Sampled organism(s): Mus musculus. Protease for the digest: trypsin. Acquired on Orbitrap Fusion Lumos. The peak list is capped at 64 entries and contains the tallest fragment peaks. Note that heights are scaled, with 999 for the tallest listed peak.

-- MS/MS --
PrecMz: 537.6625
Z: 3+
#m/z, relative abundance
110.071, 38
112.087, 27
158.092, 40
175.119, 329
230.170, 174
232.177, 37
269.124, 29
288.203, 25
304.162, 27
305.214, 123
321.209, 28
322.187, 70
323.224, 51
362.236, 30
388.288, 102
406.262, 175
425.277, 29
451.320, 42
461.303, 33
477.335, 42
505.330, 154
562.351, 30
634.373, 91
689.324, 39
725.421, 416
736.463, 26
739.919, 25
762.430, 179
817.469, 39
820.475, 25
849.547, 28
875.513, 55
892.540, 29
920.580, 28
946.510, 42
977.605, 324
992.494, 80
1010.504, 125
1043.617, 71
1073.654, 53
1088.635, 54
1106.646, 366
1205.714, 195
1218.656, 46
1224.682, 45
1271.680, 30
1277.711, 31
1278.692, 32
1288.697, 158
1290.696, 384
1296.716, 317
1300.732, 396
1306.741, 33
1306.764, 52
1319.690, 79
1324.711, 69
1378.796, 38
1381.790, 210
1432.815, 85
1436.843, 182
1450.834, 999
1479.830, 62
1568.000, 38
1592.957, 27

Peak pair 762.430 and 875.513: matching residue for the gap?
The two peaks differ by 113.083; this matches leucine or isoleucine (L/I), residue mass 113.084.

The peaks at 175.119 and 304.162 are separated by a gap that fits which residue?
Here the gap is 129.043, a match for glutamate (E) with its residue mass of 129.043.

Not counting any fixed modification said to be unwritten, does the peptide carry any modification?
Modified: yes (a TMTpro tag on the N-terminus and a TMTpro tag on K7).

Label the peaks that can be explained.
112.09 (immonium R-NH3), 158.09 (y(1)-NH3), 175.12 (y(1)), 304.16 (y(2)), 305.21 (intact tag), 406.26 (b(1)), 425.28 (y(4)^2), 477.34 (a(2)), 505.33 (b(2)), 634.37 (b(3)), 736.46 (y(3)), 762.43 (b(5)), 849.55 (y(4)), 875.51 (b(6)), 920.58 (y(5)), 977.61 (y(6)), 1088.64 (y(7)-H2O), 1106.65 (y(7)), 1205.71 (y(8))

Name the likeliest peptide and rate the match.
[TMTpro]-TVEGALK[TMTpro]ER
Match probability: 99%

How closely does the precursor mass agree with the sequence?
The error is +0.5 ppm, given a calculated m/z of 537.6622.

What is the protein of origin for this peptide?
MICOS complex subunit Mic60 (Immt, Q8CAQ8), residues 275 to 283.